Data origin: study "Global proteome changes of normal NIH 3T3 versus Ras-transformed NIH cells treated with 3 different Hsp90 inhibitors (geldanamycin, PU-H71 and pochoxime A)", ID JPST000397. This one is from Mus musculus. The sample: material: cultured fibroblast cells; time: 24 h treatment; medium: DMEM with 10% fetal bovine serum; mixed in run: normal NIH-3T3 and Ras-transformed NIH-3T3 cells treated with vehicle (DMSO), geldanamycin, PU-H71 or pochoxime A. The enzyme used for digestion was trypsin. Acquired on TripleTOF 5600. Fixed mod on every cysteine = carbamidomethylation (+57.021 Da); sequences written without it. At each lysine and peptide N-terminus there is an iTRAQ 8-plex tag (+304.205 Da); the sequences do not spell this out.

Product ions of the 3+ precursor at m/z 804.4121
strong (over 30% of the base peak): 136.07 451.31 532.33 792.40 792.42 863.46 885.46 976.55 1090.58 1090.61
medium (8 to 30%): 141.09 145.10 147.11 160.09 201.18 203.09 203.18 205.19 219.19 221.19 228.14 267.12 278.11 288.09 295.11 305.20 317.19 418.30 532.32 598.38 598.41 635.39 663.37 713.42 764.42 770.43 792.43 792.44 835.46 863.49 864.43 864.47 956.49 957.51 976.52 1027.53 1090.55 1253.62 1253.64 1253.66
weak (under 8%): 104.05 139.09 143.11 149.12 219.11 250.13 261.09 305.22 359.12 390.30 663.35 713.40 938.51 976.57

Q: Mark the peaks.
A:
- y(1), 451.31
- y(2), 598.38
- y(3), 713.42
- y(4), 770.43
- y(5), 885.46
- y(6), 956.49
- y(7), 1027.53
- b(1), 418.30
- b(2), 532.33
- b(3), 663.37
- b(4), 792.42
- b(5), 863.46
- b(6), 976.55
- b(7), 1090.58
- b(8), 1253.66
- y(6)-H2O, 938.51
- a(1), 390.30
- a(3), 635.39
- a(4), 764.42
- a(5), 835.46
- int. ME, 261.09
- int. NY, 278.11
- int. ADGD, 359.12
- immonium M, 104.05
- immonium Y, 136.07

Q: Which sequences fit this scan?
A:
#1 LNMEAINYMAADGDFK	0.99